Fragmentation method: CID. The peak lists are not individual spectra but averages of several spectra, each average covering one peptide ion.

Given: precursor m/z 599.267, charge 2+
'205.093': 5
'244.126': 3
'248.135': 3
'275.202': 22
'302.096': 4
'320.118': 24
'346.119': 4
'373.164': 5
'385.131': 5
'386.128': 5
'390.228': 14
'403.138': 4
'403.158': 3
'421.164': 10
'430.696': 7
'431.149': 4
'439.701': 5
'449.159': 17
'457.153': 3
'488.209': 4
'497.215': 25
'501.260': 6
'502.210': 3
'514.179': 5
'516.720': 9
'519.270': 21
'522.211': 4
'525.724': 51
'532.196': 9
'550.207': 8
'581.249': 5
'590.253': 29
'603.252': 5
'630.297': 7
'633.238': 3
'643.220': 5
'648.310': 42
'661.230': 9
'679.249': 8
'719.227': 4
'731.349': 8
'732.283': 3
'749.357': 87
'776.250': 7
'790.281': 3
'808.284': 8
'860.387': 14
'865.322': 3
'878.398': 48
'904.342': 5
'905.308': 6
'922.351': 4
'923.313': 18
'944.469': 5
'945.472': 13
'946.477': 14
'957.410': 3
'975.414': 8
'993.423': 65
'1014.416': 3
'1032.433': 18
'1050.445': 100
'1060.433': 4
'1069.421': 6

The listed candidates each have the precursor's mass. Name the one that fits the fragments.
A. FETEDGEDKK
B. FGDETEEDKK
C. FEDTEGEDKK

B (FGDETEEDKK). In terms of matched b and y ions, the counts are 8 for A, 18 for B and 8 for C.

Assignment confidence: confident
Ion assignments: b2 = 205.09, int. DK = 244.13, y2 = 275.20, int. GDE = 302.10, b3 = 320.12, int. DET = 346.12, int. EDK = 373.16, y3 = 390.23, int. GDET = 403.14, a4 = 421.16, y7-H2O 2+ = 430.70, b4-H2O = 431.15, y7 2+ = 439.70, b4 = 449.16, y8-H2O 2+ = 488.21, y8 2+ = 497.22, y4-H2O = 501.26, int. EEDK = 502.21, y9-H2O 2+ = 516.72, y4 = 519.27, a5 = 522.21, y9 2+ = 525.72, b5-H2O = 532.20, b5 = 550.21, parent-H2O 2+ = 590.25, y5-H2O = 630.30, y5 = 648.31, b6-H2O = 661.23, b6 = 679.25, y6-H2O = 731.35, y6 = 749.36, b7-H2O = 790.28, b7 = 808.28, y7-H2O = 860.39, y7 = 878.40, b8-H2O = 905.31, b8 = 923.31, y8-H2O = 975.41, y8 = 993.42, y9-H2O = 1032.43, y9 = 1050.45